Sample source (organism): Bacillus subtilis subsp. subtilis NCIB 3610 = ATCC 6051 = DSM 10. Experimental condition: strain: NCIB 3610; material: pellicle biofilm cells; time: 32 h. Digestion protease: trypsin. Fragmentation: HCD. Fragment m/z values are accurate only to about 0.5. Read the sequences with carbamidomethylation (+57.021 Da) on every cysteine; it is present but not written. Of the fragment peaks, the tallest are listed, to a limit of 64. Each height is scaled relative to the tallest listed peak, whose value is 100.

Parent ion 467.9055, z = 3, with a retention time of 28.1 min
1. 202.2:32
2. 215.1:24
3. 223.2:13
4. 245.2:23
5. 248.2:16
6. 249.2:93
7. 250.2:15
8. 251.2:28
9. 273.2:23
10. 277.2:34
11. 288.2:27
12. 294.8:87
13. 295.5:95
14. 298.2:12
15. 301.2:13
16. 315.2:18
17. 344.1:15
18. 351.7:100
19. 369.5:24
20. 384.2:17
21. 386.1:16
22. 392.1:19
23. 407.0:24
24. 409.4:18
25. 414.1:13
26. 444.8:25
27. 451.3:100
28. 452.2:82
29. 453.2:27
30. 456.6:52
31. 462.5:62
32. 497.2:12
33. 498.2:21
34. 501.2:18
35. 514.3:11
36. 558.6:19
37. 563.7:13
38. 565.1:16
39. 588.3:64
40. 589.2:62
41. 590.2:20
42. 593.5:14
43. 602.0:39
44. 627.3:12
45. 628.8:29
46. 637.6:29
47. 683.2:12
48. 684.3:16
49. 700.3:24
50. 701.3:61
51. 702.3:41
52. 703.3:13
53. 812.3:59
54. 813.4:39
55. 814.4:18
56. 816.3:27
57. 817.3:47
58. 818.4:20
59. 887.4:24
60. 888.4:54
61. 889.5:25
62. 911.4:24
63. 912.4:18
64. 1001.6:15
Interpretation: FEDVVGQEHITK - very high
PTMs: none; Monoisotopic mass: 1400.6936 Da; Precursor error: +0.8 ppm; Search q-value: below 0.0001; From protein: DNA polymerase III subunit tau (dnaX, P09122)
Annotation: 248.2 = y2, 498.2 = y4, 627.3 = y5, 812.3 = y7, 407.0 = y7^2+, 911.4 = y8, 456.6 = y8^2+, 563.7 = y10^2+, 277.2 = b2, 392.1 = b3, 628.8 = b11^2+, 249.2 = a2, 813.4 = y7 13C